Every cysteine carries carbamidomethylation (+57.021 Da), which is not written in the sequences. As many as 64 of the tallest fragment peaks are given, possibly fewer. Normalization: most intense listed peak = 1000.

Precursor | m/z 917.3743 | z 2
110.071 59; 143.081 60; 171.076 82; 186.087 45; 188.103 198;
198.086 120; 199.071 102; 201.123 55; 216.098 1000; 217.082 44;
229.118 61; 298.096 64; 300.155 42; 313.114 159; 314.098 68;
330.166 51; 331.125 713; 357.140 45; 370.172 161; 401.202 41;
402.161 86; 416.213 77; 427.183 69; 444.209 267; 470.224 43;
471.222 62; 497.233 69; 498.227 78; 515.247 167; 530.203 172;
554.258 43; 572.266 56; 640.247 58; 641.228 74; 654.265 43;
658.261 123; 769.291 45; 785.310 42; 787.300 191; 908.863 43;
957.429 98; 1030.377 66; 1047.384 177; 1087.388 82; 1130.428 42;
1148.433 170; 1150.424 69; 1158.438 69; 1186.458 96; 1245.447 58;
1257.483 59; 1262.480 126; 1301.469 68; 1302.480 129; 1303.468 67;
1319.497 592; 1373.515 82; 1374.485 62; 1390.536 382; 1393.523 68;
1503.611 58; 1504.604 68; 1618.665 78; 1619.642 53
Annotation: y3+ 370.17; y4+ 530.20; y5+ 658.26; y6+ 787.30; y8+ 1047.38; y9+ 1148.43; y10+ 1262.48; y11+ 1319.50; y12+ 1390.54; y13+ 1503.61; b2+ 216.10; b3+ 331.13; b4+ 444.21; b5+ 515.25; b6+ 572.27; y5-H2O+ 640.25; y5-NH3+ 641.23; y6-H2O+ 769.29; y9-H2O+ 1130.43; y10-NH3+ 1245.45; y11-NH3+ 1302.48; y12-NH3+ 1373.52; b2-H2O+ 198.09; b2-NH3+ 199.07; b3-H2O+ 313.11; b3-NH3+ 314.10; b4-NH3+ 427.18; b5-H2O+ 497.23; b6-H2O+ 554.26; a2+ 188.10; a4+ 416.21; precursor-NH3++ 908.86; int DL-CO 201.12; int TD 217.08; int DL 229.12; int CH 298.10; int DLA 300.16; int TDL 330.17; int TDLA 401.20; int GNTE 402.16; immonium H 110.07; y13+ M+1 1504.60
Match: NTDLAGNTEMEQCHVD
Estimated probability: 0.99
Modifications: only the fixed ones
Precursor error: +1.9 ppm
From protein: Hematopoietic prostaglandin D synthase (HPGDS, O60760)
Position in protein: 74-89
Species: Homo sapiens
Observed mass: 1832.734 Da
Residues the ladder does not order: N1-T2, E9-M10, H14-D16

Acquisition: The biological source of the sample is Homo sapiens. Method used for fragmentation: HCD.